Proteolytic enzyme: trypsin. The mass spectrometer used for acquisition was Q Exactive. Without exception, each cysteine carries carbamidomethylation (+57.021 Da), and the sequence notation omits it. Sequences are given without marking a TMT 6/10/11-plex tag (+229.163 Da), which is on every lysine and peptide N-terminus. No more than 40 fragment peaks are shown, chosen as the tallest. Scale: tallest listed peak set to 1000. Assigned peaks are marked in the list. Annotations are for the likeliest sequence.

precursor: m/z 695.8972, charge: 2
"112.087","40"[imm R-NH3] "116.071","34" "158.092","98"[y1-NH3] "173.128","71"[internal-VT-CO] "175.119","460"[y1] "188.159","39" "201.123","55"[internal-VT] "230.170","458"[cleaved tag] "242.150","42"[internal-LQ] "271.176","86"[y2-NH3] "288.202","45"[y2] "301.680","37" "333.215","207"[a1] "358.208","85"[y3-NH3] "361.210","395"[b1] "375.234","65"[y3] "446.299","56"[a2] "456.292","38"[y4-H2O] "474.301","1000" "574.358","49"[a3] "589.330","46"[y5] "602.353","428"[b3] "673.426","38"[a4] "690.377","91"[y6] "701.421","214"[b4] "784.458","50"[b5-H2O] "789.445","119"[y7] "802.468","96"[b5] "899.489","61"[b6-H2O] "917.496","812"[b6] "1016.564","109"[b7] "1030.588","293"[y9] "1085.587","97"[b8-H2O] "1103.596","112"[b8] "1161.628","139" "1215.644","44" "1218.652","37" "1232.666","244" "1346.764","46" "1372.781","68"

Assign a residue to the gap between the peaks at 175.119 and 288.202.
The distance between the peaks is 113.083, which fits the residue mass of leucine or isoleucine (L/I), 113.084.

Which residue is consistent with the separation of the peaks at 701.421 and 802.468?
They sit 101.047 apart, and that matches threonine (T) (residue mass 101.048).

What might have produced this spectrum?
MLQVTDVSLR
Certainty: 99%

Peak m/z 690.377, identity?
Peak m/z 690.377 -> y6: the last 6 residues (TDVSLR), charge 1+.

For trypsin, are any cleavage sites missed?
Missed sites: 0.

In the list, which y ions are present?
y1, y2, y3, y5, y6, y7 and y9.